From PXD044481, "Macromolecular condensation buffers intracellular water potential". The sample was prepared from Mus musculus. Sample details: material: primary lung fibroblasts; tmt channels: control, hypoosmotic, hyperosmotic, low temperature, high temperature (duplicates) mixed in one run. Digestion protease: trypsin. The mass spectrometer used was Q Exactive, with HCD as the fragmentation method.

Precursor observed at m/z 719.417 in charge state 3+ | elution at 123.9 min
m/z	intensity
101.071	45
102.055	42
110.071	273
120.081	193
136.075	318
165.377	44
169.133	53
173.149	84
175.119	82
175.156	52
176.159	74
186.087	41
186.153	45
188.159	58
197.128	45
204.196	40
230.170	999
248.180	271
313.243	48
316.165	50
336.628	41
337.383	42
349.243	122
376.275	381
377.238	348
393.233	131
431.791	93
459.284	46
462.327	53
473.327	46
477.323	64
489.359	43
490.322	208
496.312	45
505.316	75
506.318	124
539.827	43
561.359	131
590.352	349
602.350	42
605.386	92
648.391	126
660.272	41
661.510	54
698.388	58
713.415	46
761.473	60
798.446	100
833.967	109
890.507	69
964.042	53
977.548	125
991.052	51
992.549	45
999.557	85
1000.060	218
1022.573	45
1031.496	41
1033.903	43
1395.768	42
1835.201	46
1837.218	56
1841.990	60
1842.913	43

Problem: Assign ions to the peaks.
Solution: y1 (376.275); y2 (505.316); y3++ (431.791); y4++ (496.312); y5++ (539.827); y6++ (590.352); y8 (1395.768); y8++ (698.388); y10++ (798.446); y11++ (833.967); y12++ (890.507); b1 (377.238); b2 (490.322); b3 (561.359); b4 (648.391); b5 (761.473); b7 (977.548); a1 (349.243); a2 (462.327); precursor-H2O+++ (713.415); E immonium (102.055); F immonium (120.081); cleaved tag (230.170)

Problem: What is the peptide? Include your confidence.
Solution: [TMT6plex]-FLASLTDTSEK[TMT6plex]EK[TMT6plex]
Assignment confidence: 0.99